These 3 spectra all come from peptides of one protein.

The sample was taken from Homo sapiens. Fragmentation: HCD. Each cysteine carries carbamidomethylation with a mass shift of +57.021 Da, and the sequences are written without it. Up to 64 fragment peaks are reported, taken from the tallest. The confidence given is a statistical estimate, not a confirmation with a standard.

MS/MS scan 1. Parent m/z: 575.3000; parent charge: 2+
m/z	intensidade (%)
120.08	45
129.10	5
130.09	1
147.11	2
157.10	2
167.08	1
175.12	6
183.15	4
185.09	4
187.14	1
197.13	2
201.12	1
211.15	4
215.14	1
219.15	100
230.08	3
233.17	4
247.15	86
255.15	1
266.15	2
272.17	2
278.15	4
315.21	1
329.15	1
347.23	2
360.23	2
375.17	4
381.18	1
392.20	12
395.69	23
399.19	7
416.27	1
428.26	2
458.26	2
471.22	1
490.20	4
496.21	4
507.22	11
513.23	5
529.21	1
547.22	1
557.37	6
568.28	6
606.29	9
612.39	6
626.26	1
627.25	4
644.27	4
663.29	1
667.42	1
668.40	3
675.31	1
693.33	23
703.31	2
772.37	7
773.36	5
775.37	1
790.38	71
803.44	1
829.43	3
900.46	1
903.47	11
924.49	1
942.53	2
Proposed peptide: VFLPSVDNMK
Reliability: 0.90
Assigned peaks: 120.08 = immonium F, 129.10 = y1-H2O, 130.09 = y1-NH3, 147.11 = y1, 157.10 = PS-CO internal, 167.08 = PS-H2O internal, 183.15 = LP-CO internal, 185.09 = PS internal, 211.15 = LP internal, 219.15 = a2, 230.08 = DN internal, 247.15 = b2, 278.15 = y2, 329.15 = VDN internal, 360.23 = b3, 375.17 = y3-NH3, 392.20 = y3, 395.69 = y7++, 399.19 = PSVD internal, 490.20 = y4-NH3, 507.22 = y4, 513.23 = PSVDN internal, 606.29 = y5, 644.27 = PSVDNM internal, 675.31 = y6-H2O, 693.33 = y6, 772.37 = y7-H2O, 773.36 = y7-NH3, 790.38 = y7, 903.47 = y8

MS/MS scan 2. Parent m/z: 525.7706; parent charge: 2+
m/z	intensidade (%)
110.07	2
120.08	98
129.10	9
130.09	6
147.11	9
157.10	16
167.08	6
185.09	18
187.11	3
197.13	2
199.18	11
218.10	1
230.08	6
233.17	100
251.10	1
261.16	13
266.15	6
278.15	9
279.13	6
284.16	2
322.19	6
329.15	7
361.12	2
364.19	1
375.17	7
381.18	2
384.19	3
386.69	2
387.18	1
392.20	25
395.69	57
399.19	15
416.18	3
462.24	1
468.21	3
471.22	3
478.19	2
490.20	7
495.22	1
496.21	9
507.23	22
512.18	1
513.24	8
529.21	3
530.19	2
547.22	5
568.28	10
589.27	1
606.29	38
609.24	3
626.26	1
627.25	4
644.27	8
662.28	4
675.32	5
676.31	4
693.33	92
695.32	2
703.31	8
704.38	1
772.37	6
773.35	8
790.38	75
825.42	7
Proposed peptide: FLPSVDNMK
Reliability: 0.99
Assigned peaks: 120.08 = immonium F, 129.10 = y1-H2O, 130.09 = y1-NH3, 147.11 = y1, 157.10 = PS-CO internal, 167.08 = PS-H2O internal, 185.09 = PS internal, 187.11 = SV internal, 230.08 = DN internal, 233.17 = a2, 261.16 = b2, 266.15 = PSV-H2O internal, 278.15 = y2, 284.16 = PSV internal, 329.15 = VDN internal, 361.12 = DNM internal, 375.17 = y3-NH3, 386.69 = y7-H2O++, 387.18 = y7-NH3++, 392.20 = y3, 395.69 = y7++, 399.19 = PSVD internal, 416.18 = SVDN internal, 490.20 = y4-NH3, 507.23 = y4, 513.24 = PSVDN internal, 589.27 = y5-NH3, 606.29 = y5, 644.27 = PSVDNM internal, 675.32 = y6-H2O, 693.33 = y6, 772.37 = y7-H2O, 773.35 = y7-NH3, 790.38 = y7

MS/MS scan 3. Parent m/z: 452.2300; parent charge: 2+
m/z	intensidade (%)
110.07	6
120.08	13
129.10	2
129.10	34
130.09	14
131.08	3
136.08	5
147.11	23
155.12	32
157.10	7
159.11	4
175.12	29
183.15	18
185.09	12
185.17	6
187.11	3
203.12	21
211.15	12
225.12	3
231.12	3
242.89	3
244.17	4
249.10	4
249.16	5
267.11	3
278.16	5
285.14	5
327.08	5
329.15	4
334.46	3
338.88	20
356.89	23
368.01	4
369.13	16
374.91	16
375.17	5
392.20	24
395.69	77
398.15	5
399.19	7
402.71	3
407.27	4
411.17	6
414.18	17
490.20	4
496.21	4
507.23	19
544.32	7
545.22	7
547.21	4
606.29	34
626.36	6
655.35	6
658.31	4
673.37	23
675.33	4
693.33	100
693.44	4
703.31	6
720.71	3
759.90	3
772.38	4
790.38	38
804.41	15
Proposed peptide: LPSVDNMK
Reliability: 0.90
Assigned peaks: 129.10 = y1-H2O, 130.09 = y1-NH3, 147.11 = y1, 157.10 = PS-CO internal, 159.11 = SV-CO internal, 183.15 = a2, 185.09 = PS internal, 187.11 = SV internal, 211.15 = b2, 278.16 = y2, 329.15 = VDN internal, 375.17 = y3-NH3, 392.20 = y3, 395.69 = y7++, 399.19 = PSVD internal, 490.20 = y4-NH3, 507.23 = y4, 606.29 = y5, 693.33 = y6, 772.38 = y7-H2O, 790.38 = y7

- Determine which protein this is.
  VIP36-like protein (LMAN2L, Q9H0V9).

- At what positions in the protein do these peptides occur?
  VFLPSVDNMK (289-298), FLPSVDNMK (290-298), LPSVDNMK (291-298).

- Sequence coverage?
  10 of 348 amino acid residues (3%).